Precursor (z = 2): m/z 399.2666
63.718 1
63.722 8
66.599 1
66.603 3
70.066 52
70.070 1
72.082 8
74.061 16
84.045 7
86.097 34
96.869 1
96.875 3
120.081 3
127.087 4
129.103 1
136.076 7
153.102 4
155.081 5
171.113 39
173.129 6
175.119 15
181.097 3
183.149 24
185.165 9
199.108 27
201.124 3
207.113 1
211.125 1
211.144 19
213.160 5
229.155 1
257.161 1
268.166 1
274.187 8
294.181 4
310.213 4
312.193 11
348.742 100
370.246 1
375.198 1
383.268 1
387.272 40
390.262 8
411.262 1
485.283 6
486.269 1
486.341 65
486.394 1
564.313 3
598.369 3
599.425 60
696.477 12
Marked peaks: 175.12 -> y1 +R; 274.19 -> y2 +V; 387.27 -> y3 +L; 486.34 -> y4 +V; 599.43 -> y5 +L; 696.48 -> y6 +P; 348.74 -> y6 2+; 199.11 -> b2 +TP; 312.19 -> b3 +L; 411.26 -> b4 +V; 257.16 -> y2-NH3; 370.25 -> y3-NH3; 181.10 -> b2-H2O; 294.18 -> b3-H2O; 74.06 -> a1; 171.11 -> a2; 383.27 -> a4; 390.26 -> p-H2O 2+; 183.15 -> int(PL-CO); 185.17 -> int(LV-CO); 211.14 -> int(PL); 213.16 -> int(LV); 310.21 -> int(PLV); 70.07 -> immonium P; 72.08 -> immonium V; 86.10 -> immonium L/I
Interpretation: TPLVLVR
Probability: 99%
Mods: none | Monoisotopic mass: 796.5171 Da | Precursor error: +2.0 ppm | Neutral mass: 796.519 Da

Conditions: Sample conditions: organism: Synechococcus; treatment: cyanophage infection. Proteins were digested with trypsin. The spectra come from Q Exactive, and fragmentation was by HCD.